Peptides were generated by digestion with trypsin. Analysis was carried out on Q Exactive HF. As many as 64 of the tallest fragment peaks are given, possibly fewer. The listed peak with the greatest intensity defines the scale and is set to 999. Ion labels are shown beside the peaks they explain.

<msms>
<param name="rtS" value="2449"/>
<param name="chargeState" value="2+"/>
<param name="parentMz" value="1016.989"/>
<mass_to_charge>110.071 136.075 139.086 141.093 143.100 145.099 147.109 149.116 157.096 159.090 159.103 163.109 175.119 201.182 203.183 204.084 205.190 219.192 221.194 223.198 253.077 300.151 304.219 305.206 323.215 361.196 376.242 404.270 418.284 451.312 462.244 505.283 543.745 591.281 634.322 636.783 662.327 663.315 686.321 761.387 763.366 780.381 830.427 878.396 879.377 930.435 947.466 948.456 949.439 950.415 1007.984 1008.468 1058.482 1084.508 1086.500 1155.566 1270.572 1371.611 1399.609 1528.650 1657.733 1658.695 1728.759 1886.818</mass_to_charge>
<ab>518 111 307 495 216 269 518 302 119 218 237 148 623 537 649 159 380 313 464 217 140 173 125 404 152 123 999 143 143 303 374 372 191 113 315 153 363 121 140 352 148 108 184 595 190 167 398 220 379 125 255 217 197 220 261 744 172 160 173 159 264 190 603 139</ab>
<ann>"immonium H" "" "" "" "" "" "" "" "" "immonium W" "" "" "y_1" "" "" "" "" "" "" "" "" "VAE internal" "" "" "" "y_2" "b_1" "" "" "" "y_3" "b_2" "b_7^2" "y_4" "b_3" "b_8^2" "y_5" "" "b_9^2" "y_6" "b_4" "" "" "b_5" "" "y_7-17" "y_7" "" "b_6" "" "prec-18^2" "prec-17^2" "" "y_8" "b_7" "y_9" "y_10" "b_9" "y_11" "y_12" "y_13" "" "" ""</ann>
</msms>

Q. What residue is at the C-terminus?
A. Arginine, i.e. R.

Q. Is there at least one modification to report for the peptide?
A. Yes, list an iTRAQ 8-plex tag on the N-terminus and deamidation on N5.

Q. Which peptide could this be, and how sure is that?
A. (+304.21)-AEEEN(+0.98)AHWVAETWR [99%]

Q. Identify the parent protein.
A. Aminopeptidase NAALADL1 (C7M84_003070, A0A423TP75), residues 69 to 82.

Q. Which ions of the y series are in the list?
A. y1, y2, y3, y4, y5, y6, y7, y8, y9, y10, y11, y12 and y13.